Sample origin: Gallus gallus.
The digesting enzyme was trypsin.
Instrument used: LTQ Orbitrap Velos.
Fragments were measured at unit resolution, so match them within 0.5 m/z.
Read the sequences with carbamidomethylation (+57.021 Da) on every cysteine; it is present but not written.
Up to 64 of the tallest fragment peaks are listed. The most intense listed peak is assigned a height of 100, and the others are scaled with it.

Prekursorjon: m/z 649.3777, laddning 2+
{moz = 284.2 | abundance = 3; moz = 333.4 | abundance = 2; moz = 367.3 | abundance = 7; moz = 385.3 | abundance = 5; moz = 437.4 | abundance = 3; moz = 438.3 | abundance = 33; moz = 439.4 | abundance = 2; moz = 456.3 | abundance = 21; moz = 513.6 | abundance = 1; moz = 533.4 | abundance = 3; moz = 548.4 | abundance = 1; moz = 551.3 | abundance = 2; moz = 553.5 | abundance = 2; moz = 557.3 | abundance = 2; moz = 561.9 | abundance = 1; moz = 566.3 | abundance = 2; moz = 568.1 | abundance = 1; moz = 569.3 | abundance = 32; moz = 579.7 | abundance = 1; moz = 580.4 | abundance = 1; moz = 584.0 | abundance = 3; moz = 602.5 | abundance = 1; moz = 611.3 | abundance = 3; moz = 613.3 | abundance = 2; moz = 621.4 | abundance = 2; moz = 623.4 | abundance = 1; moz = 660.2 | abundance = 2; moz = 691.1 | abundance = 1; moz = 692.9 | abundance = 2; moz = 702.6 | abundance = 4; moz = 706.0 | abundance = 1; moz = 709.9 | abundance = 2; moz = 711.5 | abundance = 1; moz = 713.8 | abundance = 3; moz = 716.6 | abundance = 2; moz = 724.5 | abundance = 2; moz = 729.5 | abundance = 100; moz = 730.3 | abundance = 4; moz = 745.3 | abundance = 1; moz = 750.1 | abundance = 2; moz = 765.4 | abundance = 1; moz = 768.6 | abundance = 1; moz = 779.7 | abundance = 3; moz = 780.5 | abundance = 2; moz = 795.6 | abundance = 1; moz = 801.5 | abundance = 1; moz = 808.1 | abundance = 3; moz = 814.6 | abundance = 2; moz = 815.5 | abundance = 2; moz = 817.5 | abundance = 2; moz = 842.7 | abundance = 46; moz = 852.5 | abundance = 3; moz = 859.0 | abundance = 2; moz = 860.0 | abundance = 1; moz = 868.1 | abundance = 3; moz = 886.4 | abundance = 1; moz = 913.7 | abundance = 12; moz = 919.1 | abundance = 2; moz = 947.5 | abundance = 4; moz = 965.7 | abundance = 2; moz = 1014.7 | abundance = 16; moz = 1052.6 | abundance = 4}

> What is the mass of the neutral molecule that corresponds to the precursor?
1296.741 Da, the result of (m/z minus 1.00728) times 2.

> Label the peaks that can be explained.
533.4: y5; 729.5: y7 +PV; 842.7: y8 +L; 913.7: y9 +A; 1014.7: y10 +T; 557.3: y11^2+ +V; 284.2: b3 +(+42.01)-AAV; 385.3: b4 +T; 456.3: b5 +A; 569.3: b6 +L; 852.5: b9 +PVS; 1052.6: b11 +LS; 367.3: b4-H2O; 438.3: b5-H2O; 551.3: b6-H2O; 947.5: b10-H2O; 439.4: b5-H2O M+1; 730.3: y7 M+1

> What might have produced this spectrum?
(+42.01)-AAVTALPVSLSAR (very high, 99%)

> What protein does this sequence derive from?
Sugar phosphate phosphatase (CCDC170, A0A8V0XT60), residues 2 to 14.

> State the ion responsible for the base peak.
m/z: 729.5 | Ion: y7 | Description: the last 7 residues (PVSLSAR), charge 1+